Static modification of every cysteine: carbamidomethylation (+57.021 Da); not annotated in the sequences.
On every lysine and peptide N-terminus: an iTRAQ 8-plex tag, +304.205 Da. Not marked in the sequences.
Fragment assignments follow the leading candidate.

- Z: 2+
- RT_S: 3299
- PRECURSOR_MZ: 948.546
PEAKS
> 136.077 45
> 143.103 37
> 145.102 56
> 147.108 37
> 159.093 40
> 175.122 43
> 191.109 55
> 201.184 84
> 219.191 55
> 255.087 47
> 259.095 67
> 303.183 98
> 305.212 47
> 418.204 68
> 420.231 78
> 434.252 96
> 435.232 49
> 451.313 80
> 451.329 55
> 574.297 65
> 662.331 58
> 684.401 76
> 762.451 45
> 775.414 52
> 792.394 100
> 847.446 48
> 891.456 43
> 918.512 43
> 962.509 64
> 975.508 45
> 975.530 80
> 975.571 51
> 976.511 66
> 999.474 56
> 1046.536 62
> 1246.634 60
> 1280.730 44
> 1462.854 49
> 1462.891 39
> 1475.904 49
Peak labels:
- y1 +R, 175.122
- y3 +PY, 435.232
- y6 +LTL, 762.451
- y13, 1462.854
- b1 +E, 434.252
- b4 +GGN, 662.331
- b5 +L, 775.414
- y3-NH3, 418.204
- imm Y, 136.077
- whole tag, 305.212
Best match: EGGNLFLVLTLPYR
Chance of being right: 90%
PTMs: only the fixed ones | Theoretical neutral mass: 1895.0823 Da | Intensity explained: 24% | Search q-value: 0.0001 | Neutral mass: 1895.077 Da

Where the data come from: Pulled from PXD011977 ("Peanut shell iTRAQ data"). Organism of origin: Arachis hypogaea. The sample: run type: fraction series; material: shell; extract: high-pH reversed-phase peptide fraction; itraq channels: mixed treatment conditions. Digestion of the proteins employed trypsin. Instrument of acquisition: TripleTOF 5600.